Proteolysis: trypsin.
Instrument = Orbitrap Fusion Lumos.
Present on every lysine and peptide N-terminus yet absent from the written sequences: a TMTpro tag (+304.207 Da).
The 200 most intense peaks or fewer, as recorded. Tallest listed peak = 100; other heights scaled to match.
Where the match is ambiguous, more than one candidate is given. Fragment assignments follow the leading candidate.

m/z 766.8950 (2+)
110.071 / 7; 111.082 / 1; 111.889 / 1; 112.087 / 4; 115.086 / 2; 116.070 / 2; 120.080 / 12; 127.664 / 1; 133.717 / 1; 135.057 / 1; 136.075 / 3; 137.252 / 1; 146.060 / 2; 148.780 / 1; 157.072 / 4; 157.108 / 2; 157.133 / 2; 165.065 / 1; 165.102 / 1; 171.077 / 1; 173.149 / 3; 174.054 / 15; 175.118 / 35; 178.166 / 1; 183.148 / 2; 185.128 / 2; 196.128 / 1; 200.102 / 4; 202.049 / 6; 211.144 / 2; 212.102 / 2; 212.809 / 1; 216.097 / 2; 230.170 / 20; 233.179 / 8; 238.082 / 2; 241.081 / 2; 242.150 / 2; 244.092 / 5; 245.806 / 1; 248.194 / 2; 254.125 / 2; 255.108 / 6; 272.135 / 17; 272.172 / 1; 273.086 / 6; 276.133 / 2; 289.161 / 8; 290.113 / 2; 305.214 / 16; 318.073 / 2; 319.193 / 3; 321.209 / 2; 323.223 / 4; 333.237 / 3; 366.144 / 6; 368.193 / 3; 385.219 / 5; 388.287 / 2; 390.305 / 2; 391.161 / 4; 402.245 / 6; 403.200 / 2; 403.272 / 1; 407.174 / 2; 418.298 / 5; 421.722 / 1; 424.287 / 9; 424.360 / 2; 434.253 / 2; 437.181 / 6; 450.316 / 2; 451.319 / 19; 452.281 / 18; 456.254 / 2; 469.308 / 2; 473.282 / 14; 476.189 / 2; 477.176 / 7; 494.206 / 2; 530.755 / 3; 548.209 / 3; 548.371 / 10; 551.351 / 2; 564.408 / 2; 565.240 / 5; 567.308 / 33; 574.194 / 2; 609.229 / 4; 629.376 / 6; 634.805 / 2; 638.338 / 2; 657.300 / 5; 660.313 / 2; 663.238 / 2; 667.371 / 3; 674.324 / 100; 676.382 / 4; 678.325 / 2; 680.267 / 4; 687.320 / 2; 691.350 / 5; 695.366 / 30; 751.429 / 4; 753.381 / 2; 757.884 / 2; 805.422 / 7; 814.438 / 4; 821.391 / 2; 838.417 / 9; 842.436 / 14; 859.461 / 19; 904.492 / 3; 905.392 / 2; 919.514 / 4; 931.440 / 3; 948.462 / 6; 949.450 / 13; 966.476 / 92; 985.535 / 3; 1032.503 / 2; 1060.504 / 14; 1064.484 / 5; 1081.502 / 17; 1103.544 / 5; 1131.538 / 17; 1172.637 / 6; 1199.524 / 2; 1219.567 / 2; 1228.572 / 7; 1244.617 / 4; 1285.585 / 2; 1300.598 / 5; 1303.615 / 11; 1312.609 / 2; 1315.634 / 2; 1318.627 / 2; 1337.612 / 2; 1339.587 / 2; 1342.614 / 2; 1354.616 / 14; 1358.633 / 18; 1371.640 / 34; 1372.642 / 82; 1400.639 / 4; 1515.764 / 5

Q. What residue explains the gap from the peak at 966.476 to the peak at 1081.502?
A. Gap of 115.026 observed, consistent with residue mass 115.027 for aspartate (D).

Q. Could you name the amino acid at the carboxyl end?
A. Arginine, written R.

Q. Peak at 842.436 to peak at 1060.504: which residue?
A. Here the gap is 218.068, a match for tryptophan (W) with dioxidation with its residue mass of 218.069.

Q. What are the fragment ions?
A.
m/z 112.087: imm(R-17)
m/z 120.080: imm(F)
m/z 157.108: y1-18
m/z 157.133: int(AI-28)
m/z 175.118: y1
m/z 185.128: int(AI)
m/z 216.097: int(DQ-28)
m/z 244.092: int(DQ)
m/z 272.135: y2-17
m/z 276.133: int(QF)
m/z 289.161: y2
m/z 290.113: int(W[+31.9898]A)
m/z 305.214: cleaved tag
m/z 366.144: int(FW[+31.9898])
m/z 385.219: y3-17
m/z 391.161: int(DQF)
m/z 402.245: y3
m/z 403.200: int(W[+31.9898]AI)
m/z 424.287: a1
m/z 437.181: int(FW[+31.9898]A)
m/z 452.281: b1
m/z 456.254: y4-17
m/z 473.282: y4
m/z 565.240: int(QFW[+31.9898]A)
m/z 567.308: b2
m/z 609.229: int(DQFW[+31.9898])
m/z 667.371: a3
m/z 674.324: y5-17
m/z 691.350: y5
m/z 695.366: b3
m/z 757.884: precursor-18^2+
m/z 814.438: a4
m/z 821.391: y6-17
m/z 838.417: y6
m/z 842.436: b4
m/z 949.450: y7-17
m/z 966.476: y7
m/z 1032.503: a5
m/z 1060.504: b5
m/z 1064.484: y8-17
m/z 1081.502: y8
m/z 1103.544: a6
m/z 1131.538: b6
m/z 1244.617: b7

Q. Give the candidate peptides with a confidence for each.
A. FDQFW[+31.9898]AINR
How sure: 90%

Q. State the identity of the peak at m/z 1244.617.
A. mz=1244.617; ion=b7; description=the first 7 residues (FDQFWAI), charge 1+